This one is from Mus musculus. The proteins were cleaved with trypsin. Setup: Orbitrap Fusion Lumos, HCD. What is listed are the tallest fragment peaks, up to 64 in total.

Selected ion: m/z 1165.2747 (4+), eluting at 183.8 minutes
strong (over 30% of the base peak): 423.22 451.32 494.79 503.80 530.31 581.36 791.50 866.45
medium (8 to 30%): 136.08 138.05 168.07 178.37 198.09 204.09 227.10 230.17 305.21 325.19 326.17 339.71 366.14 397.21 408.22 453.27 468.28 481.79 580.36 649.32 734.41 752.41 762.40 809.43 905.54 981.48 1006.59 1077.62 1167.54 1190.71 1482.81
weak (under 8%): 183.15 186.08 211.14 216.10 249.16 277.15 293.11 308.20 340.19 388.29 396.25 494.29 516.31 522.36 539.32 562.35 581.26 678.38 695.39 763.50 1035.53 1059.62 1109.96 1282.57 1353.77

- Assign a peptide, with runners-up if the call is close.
  (tmtpro)-YLPLNTALYEPPLDPELPALDS(ph)DGDS(ph)DDGEDGGGDEK(tmtpro)
Est. probability: 98%

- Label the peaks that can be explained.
  immonium Y (136.08), LP-CO internal (183.15), NT-H2O internal (198.09), LP internal (211.14), NT internal (216.10), EP internal (227.10), LY-CO internal (249.16), LY internal (277.15), YE internal (293.11), intact tag (305.21), PPL internal (308.20), PLN internal (325.19), PLD internal (326.17), PEL internal (340.19), PALD internal (397.21), PPLD internal (423.22), y1 (451.32), b1 (468.28), y2-H2O (562.35), y2 (580.36), b2 (581.36), PPLDPE internal (649.32), y3 (695.39), y4 (752.41), a4 (763.50), b4 (791.50), y5 (809.43), y6 (866.45), b5 (905.54), y7 (981.48), b6 (1006.59), b7-H2O (1059.62), b7 (1077.62), y9 (1167.54), b8 (1190.71), y10 (1282.57), b9 (1353.77), b10 (1482.81)

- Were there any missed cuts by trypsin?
  Missed sites: 0.